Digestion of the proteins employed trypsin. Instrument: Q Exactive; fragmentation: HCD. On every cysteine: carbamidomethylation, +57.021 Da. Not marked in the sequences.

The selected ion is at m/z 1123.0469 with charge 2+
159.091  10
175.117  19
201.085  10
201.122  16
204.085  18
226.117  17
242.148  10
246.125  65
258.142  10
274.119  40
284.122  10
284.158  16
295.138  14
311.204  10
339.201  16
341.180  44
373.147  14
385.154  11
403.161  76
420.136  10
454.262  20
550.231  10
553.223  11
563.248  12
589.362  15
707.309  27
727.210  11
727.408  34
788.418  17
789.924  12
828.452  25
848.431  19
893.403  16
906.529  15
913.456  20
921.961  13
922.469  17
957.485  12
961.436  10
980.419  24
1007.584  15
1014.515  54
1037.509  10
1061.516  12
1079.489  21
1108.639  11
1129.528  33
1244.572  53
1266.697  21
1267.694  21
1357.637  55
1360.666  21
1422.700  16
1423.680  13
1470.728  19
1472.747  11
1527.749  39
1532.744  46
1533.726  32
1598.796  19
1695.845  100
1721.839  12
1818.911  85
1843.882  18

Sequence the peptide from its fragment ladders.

The neutral mass calculated from the precursor m/z 1123.0469 and charge 2+ is 2244.079 Da.

The y series is read from the C-terminus and starts from water plus a proton (19.018):
y1 175.117: +156.099 = R
y? 727.408: +552.291 = a gap that this step does not resolve
y? 828.452: +101.044 = T
y? 957.485: +129.033 = E
y? 1014.515: +57.030 = G
y? 1129.528: +115.013 = D
y? 1244.572: +115.044 = D
y? 1357.637: +113.065 = L/I
y? 1470.728: +113.091 = L/I
y? 1527.749: +57.021 = G
y? 1598.796: +71.047 = A
y? 1695.845: +97.049 = P
The last y ion falls 549.24 short of MH+, which corresponds to a gap that this step does not resolve

Start at 1.007 (a proton) and follow the b series from the N-terminus:
b2 274.119: +273.112 = tentatively C(+57.02) + L/I, or S + W, order unknown
b3 403.161: +129.042 = E
b4 550.231: +147.070 = F

What the steps support is [273.112 Da]EFPAGLLDDGET[552.291 Da]R; they leave the rest open. Any L could be I.

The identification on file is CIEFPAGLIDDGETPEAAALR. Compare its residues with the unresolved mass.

273.112 = C[Carbamidomethyl]I (calculated 273.115)
552.291 = PEAAAL (calculated 552.291)
The peptide's calculated mass is 2244.073 Da.

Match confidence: 99%
Fragment annotation:
1695.845 y(17)
403.161 b(3)
246.125 a(2)
1357.637 y(13)
1014.515 y(10)
1244.572 y(12)
274.119 b(2)
1527.749 y(15)
727.408 y(7)
1129.528 y(11)
828.452 y(8)
913.456 y(18)-NH3++
1470.728 y(14)
848.431 y(17)++
1598.796 y(16)
175.117 y(1)
226.117 internal-PAG
922.469 y(18)++ M+1
339.201 internal-PAGL
921.961 y(18)++
957.485 y(9)
385.154 b(3)-H2O
550.231 b(4)
201.085 internal-EA
242.148 internal-AGL